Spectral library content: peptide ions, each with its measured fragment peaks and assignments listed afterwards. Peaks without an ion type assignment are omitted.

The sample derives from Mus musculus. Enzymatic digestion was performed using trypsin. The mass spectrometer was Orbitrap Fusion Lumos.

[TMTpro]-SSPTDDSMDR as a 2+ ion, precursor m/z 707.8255
'112.087': 6 = R-NH3 immonium
'158.092': 17 = y1-NH3
'175.119': 88 = y1
'273.119': 18 = y2-NH3
'305.214': 16 = intact tag
'314.135': 5 = int PTD
'392.246': 14 = b1
'421.187': 8 = y3
'429.161': 13 = int PTDD
'451.282': 5 = a2
'461.267': 5 = b2-H2O
'479.277': 20 = b2
'508.218': 100 = y4
'623.244': 66 = y5
'792.405': 8 = b5
'1023.402': 9 = y9
Posterior probability: 0.99

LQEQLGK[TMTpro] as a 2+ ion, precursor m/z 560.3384
'214.155': 6 = a2
'225.123': 20 = b2-NH3
'230.113': 4 = int QE-CO
'240.098': 20 = int QE-H2O
'242.150': 47 = b2
'258.108': 21 = int QE
'305.214': 17 = intact tag
'353.182': 6 = b3-H2O
'354.166': 4 = b3-NH3
'368.156': 6 = int QEQ-H2O
'371.192': 14 = b3
'386.167': 7 = int QEQ
'451.320': 26 = y1
'508.341': 100 = y2
'621.425': 41 = y3
'732.456': 9 = y4-NH3
'749.483': 8 = y4
'878.524': 10 = y5
Posterior probability: 0.99

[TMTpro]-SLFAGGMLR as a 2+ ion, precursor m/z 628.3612
'120.081': 66 = F immonium
'158.092': 19 = y1-NH3
'175.119': 100 = y1
'271.176': 16 = y2-NH3
'305.214': 65 = intact tag
'392.246': 17 = b1
'505.330': 19 = b2
'652.399': 33 = b3
'751.391': 15 = y7
'837.478': 48 = b6
'968.519': 13 = b7
Posterior probability: 0.99

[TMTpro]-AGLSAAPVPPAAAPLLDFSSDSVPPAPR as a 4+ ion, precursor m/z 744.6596
'120.080': 27 = F immonium
'240.134': 9 = int AAP
'266.150': 15 = int PPA
'272.171': 10 = y2
'305.214': 10 = intact tag
'337.187': 17 = int PPAA
'376.251': 9 = b1
'408.224': 25 = int PPAAA
'433.272': 13 = b2
'439.255': 8 = int PLLD
'440.261': 17 = y4
'520.287': 11 = y5-NH3
'537.314': 100 = y5
'546.357': 14 = b3
'615.378': 33 = b4-H2O
'633.389': 26 = b4
'686.415': 22 = b5-H2O
'704.426': 41 = b5
'723.414': 18 = y7
'775.463': 75 = b6
'838.442': 8 = y8
'925.473': 11 = y9
'971.584': 27 = b8
'1012.505': 13 = y10
'1159.573': 9 = y11
'1274.599': 11 = y12
'1597.821': 19 = y15
'2005.038': 11 = y20
Posterior probability: 0.99

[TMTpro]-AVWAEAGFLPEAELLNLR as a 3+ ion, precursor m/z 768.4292
'120.080': 38 = F immonium
'159.091': 5 = W immonium
'175.119': 7 = y1
'199.107': 8 = int PE-CO
'201.087': 9 = int AE
'227.102': 10 = int PE
'276.134': 5 = int AGF
'298.139': 6 = int PEA
'305.214': 6 = intact tag
'376.251': 13 = b1
'427.182': 9 = int PEAE
'475.319': 33 = b2
'515.330': 5 = y4
'540.266': 5 = int PEAEL
'628.414': 10 = y5
'661.399': 33 = b3
'732.435': 45 = b4
'757.456': 5 = y6
'828.493': 23 = y7
'861.478': 31 = b5
'906.461': 7 = y16-NH3++
'932.514': 11 = b6
'957.535': 12 = y8
'989.536': 35 = b7
'1054.588': 100 = y9
'1108.610': 6 = a8
'1136.604': 5 = b8
'1167.672': 8 = y10
'1371.759': 6 = y12
Posterior probability: 0.99